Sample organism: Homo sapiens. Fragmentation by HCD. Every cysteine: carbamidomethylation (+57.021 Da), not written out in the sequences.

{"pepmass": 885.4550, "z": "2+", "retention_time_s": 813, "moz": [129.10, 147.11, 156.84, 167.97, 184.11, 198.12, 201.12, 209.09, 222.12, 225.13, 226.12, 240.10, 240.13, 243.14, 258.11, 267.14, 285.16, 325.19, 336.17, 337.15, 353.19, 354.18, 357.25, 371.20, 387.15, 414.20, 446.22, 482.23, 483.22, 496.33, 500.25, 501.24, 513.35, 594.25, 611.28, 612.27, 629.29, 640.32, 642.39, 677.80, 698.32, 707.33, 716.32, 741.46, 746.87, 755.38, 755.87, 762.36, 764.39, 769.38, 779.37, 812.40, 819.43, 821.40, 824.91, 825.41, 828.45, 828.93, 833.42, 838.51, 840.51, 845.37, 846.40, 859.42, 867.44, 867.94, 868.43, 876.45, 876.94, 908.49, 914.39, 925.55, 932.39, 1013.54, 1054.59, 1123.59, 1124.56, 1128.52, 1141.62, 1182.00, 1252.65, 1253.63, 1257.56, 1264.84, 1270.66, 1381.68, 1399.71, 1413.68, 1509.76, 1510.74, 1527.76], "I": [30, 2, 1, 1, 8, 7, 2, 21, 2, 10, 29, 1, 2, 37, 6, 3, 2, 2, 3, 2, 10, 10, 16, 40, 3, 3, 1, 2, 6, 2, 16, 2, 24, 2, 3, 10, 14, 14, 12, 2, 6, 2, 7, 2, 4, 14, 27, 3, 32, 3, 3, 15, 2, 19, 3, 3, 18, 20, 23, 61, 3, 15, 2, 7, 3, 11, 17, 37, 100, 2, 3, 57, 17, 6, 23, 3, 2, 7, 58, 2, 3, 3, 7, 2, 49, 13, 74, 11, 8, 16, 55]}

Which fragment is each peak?
147.11: y1 +K, 357.25: y3 +PL, 513.35: y4 +R, 642.39: y5 +E, 741.46: y6 +V, 838.51: y7 +P, 925.55: y8 +S, 1054.59: y9 +E, 1141.62: y10 +S, 1270.66: y11 +E, 1399.71: y12 +E, 1527.76: y13 +Q, 764.39: y13++, 243.14: b2 +NK, 371.20: b3 +Q, 500.25: b4 +E, 629.29: b5 +E, 716.32: b6 +S, 845.37: b7 +E, 932.39: b8 +S, 1128.52: b10 +PV, 1257.56: b11 +E, 1413.68: b12 +R, 707.33: b12++, 812.40: b14++ +PL, 129.10: y1-H2O, 496.33: y4-NH3, 1252.65: y11-H2O, 1253.63: y11-NH3, 1381.68: y12-H2O, 1509.76: y13-H2O, 1510.74: y13-NH3, 755.38: y13-H2O++, 819.43: y14-H2O++, 225.13: b2-H2O, 226.12: b2-NH3, 353.19: b3-H2O, 354.18: b3-NH3, 482.23: b4-H2O, 483.22: b4-NH3, 611.28: b5-H2O, 612.27: b5-NH3, 914.39: b8-H2O, 876.45: prec-H2O++, 876.94: prec-NH3++, 240.10: internal QE-H2O, 258.11: internal QE, 387.15: internal QEE

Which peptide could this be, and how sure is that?
NKQEESESPVERPLK
Confidence in the match: firm, 99%
Alternative assignments: none

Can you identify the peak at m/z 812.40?
Ion: b14++. m/z: 812.40. Corresponds to the first 14 residues (NKQEESESPVERPL), charge 2+.

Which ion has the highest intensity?
The signal at m/z 876.94 is annotated prec-NH3++: the whole peptide after loss of ammonia.